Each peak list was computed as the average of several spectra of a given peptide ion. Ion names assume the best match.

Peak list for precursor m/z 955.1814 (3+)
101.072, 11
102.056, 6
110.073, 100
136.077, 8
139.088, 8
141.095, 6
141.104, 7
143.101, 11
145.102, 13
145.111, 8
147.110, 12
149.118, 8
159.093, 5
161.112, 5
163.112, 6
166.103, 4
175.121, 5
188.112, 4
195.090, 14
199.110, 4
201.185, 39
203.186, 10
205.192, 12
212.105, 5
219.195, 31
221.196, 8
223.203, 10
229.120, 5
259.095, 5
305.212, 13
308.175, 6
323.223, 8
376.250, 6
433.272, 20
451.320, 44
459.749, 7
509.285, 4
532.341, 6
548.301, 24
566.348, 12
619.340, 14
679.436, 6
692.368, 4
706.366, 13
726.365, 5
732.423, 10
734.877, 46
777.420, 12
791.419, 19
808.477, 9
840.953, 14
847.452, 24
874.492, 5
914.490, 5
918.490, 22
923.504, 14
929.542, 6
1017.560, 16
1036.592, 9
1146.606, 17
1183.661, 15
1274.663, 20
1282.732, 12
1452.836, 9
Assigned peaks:
mz,ion
451.320,y_1+
566.348,y_2+
679.436,y_3+
808.477,y_4+
923.504,y_5+
1036.592,y_6+
1183.661,y_7+
1282.732,y_8+
1452.836,y_10+
433.272,b_1+
548.301,b_2+
619.340,b_3+
732.423,b_4+
847.452,b_5+
918.490,b_6+
1017.560,b_7+
1146.606,b_8+
1274.663,b_9+
706.366,b_10++
734.877,b_11++
791.419,b_12++
840.953,b_13++
914.490,b_14++
726.365,b_11-NH3++
195.090,internal-HG
229.120,internal-ID
308.175,internal-HGI
101.072,immonium Q
102.056,immonium E
110.073,immonium H
305.212,intact tag
Sequence: (+304.21)-QDAIDAVEQHGIVFIDEIDK(+304.21) 99%
Mods: an iTRAQ 8-plex tag on the N-terminus and an iTRAQ 8-plex tag on K20
Cleavages seen: 19 of 19
Source protein: ATP-dependent protease ATPase subunit HslU (hslU, P0A6H5)
Location: 241-260
Order not shown by the fragments: none

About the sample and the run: Taxonomy: Escherichia coli. Fragmentation mode: HCD.